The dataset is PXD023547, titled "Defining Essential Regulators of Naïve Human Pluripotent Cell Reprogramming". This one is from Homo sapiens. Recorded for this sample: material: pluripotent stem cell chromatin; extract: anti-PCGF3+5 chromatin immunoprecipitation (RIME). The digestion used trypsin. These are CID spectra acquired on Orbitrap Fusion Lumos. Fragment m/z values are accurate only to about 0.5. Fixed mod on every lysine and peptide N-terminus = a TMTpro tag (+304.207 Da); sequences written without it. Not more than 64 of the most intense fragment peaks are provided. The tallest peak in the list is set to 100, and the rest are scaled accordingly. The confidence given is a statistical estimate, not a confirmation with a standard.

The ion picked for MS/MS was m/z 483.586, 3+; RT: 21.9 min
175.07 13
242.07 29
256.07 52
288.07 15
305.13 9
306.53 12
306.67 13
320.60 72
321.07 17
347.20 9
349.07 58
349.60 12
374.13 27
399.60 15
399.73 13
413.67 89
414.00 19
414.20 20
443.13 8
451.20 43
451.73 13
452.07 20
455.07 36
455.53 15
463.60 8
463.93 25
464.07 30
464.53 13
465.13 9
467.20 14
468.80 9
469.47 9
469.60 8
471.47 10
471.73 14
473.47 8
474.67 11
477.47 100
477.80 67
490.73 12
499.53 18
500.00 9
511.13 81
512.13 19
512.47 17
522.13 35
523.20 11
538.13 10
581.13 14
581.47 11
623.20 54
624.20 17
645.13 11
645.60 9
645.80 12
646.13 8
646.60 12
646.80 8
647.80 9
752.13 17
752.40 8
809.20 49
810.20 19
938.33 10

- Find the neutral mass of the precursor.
  Subtract 1.00728 from the m/z and multiply the result by 3: 1447.736 Da.

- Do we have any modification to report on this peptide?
  Yes, report dehydration on S1.

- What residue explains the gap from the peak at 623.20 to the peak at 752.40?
  The gap is 129.20, which matches glutamate (E), residue mass 129.04.

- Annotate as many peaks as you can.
  y1 +R = 175.07; y2 +I = 288.07; y3 +Y = 451.20; y4 +A = 522.13; y5 +T = 623.20; y6 +E = 752.40; y7 +G = 809.20; y8 +E = 938.33; y9++ +H = 538.13; b1 +S(-18.01) = 374.13; b2 +H = 511.13; b2++ = 256.07; b3++ +E = 320.60; b4++ +G = 349.07; b5++ +E = 413.67; b6++ +T = 464.07; b7++ +A = 499.53; b8++ +Y = 581.13; b6-H2O++ = 455.07; b7-H2O++ = 490.73; p-H2O+++ = 477.47; b2 isotope = 512.13; y4 isotope = 523.20; y5 isotope = 624.20; y7 isotope = 810.20

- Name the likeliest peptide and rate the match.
  S(-18.01)HEGETAYIR, probable

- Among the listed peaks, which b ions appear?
  b1, b2, b3, b4, b5, b6, b7 and b8.

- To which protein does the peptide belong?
  Serine/arginine-rich splicing factor 1 (SRSF1, Q07955), residues 182 to 191.

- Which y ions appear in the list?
  y1, y2, y3, y4, y5, y6, y7, y8 and y9.